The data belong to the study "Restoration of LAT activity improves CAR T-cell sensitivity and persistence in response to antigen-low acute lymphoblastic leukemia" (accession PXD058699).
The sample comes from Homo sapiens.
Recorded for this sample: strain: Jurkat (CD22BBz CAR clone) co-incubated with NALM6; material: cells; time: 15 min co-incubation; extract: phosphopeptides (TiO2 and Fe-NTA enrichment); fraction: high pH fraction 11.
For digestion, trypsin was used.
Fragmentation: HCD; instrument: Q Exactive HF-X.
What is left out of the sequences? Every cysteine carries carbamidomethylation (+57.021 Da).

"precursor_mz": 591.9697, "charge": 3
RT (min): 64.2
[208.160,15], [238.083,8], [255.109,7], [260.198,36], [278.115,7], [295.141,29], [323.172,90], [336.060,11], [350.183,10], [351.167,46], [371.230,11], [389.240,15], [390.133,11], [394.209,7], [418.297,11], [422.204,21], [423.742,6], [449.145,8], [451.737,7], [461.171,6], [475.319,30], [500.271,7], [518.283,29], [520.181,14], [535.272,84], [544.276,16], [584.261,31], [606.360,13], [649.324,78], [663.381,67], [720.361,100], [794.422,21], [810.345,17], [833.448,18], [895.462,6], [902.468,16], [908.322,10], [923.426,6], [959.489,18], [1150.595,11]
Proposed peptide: S(ph)PQVK(+4)PASTMGMGPLGK(+4)
Probability correct: 98%
Modifications: phosphorylation on S1, a SILAC label on K5 and a SILAC label on K17
Calculated monoisotopic mass: 1772.8806 Da
Bonds covered: 8 of 16
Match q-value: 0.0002
From protein: Treacle protein (TCOF1, Q13428)
Species: Homo sapiens
Observed mass: 1772.887 Da
Order taken from the database: S1-K5, P6-S8, P14-L15, G16-K17
Peak assignments: 663.38: y(7) | 475.32: y(5) | 295.14: b(3)-H3PO4 | 794.42: y(8) | 208.16: y(2) | 606.36: y(6) | 1150.60: y(12) | 418.30: y(4) | 394.21: b(4)-H3PO4 | 895.46: y(9)